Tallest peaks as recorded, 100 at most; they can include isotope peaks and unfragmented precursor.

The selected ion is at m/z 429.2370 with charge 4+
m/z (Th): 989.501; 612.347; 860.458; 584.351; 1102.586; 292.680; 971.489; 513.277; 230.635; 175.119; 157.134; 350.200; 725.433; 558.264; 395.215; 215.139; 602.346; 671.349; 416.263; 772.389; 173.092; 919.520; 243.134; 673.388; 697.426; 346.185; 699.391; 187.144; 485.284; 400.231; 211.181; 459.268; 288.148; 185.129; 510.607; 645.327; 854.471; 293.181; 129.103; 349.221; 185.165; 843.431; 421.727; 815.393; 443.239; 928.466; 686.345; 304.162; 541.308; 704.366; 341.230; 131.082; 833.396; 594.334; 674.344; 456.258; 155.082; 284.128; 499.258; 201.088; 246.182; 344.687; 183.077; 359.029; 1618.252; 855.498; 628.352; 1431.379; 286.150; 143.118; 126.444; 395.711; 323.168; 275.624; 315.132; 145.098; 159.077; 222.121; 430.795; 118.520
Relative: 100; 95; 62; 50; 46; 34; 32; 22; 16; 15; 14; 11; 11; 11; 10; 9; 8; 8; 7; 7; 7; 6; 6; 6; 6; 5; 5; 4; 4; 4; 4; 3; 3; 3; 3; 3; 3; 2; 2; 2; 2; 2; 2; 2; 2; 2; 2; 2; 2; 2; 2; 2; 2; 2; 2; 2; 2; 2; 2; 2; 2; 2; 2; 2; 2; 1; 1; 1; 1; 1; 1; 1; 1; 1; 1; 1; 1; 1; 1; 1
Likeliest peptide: AIRDGVIEATLDRER (0.99)
PTMs: none | Elemental formula: C71H124N24O25 | Monoisotopic mass: 1712.9169 Da | Bond coverage: 13 of 14 | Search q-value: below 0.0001 | Protein match: PCI domain-containing protein (SMACR_03664, A0A8S9A1V5) | Location: 456-470 | Organism: Sordaria macrospora | Observed mass: 1712.919 Da | Residues the ladder does not order: A1-I2
Fragment matches: y1 (175.119); y2 (304.162); y3^2 (230.635); y4^2 (288.148); y5^2 (344.687); y6^2 (395.215); y7 (860.458); y8 (989.501); y9 (1102.586); y13^3 (510.607); b2 (185.129); b3 (341.230); b4 (456.258); b5 (513.277); b6 (612.347); b7 (725.433); b8 (854.471); y2-H2O (286.150); y3-NH3 (443.239); y3-NH3^2 (222.121); y4-NH3 (558.264); y5-NH3 (671.349); y6-NH3 (772.389); y7-NH3 (843.431); y7-H2O^2 (421.727); y8-H2O (971.489); b6-H2O (594.334); a2 (157.134); a5 (485.284); a6 (584.351); internal-AT-CO (145.098); internal-AT-H2O (155.082); internal-AT (173.092); internal-EA-H2O (183.077); internal-TL-CO (187.144); internal-EA (201.088); internal-TL (215.139); internal-IE (243.134)

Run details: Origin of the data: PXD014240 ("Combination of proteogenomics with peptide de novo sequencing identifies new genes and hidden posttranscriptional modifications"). The specimen is from Sordaria macrospora. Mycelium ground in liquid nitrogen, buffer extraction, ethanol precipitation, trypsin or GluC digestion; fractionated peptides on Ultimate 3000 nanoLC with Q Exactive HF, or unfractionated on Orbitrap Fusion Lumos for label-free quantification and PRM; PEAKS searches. Recorded for this sample: strain: R19027 (wild type); genotype: wild type; genome: PRJNA391581; material: mycelium; time: 7 days; medium: BMM liquid medium; method: trypsin digestion, pH 8. The protein sample was treated with trypsin for digestion.